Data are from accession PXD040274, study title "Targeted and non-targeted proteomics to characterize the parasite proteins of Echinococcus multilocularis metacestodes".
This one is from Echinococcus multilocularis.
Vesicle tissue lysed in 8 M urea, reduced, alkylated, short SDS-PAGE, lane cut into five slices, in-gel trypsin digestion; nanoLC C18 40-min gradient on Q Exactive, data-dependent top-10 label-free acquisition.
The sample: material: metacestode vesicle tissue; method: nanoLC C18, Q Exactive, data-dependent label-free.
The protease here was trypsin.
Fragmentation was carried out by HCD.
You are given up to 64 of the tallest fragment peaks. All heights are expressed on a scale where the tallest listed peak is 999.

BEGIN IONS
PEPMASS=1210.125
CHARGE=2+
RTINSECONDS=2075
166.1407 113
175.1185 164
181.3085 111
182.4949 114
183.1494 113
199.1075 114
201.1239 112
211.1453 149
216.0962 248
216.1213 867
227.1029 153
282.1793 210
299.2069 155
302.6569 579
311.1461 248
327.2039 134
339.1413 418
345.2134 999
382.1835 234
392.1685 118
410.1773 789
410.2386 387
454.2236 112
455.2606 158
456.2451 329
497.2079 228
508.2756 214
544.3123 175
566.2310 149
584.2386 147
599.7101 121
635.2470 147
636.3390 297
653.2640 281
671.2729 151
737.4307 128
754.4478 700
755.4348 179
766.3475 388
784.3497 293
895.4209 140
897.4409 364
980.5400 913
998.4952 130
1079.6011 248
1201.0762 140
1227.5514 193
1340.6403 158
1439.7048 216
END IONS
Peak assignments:
183.15	int. PL-CO
199.11	int. PT
201.12	int. SL
211.15	int. PL
227.10	int. PE
282.18	int. PLA
311.15	a4
327.20	y3-H2O
339.14	b4
345.21	y3
382.18	a5
392.17	b5-H2O
410.18	b5
410.24	int. PLAQ
455.26	y4-H2O
456.25	y4-NH3
497.21	b6
508.28	int. PEPLA
544.31	y5
566.23	b7-H2O
584.24	b7
653.26	b8-H2O
671.27	b8
737.43	y7-NH3
754.45	y7
766.35	b9-H2O
784.35	b9
897.44	b10
980.54	y9
998.50	b11
1079.60	y10
1227.55	b13
1340.64	b14
1439.70	b15
Top candidate: SGGHASSSLLTDNIVPEPLAQPTK, 0.99
Mods: none | Molecular formula: C104H171N29O37 | Monoisotopic mass: 2418.2391 Da | Explained intensity: 74% | Bonds covered: 14 of 23 | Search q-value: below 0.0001 | Order not shown by the fragments: S1-H4, D12-N13, P16-E17, P18-L19, A20-Q21, P22-K24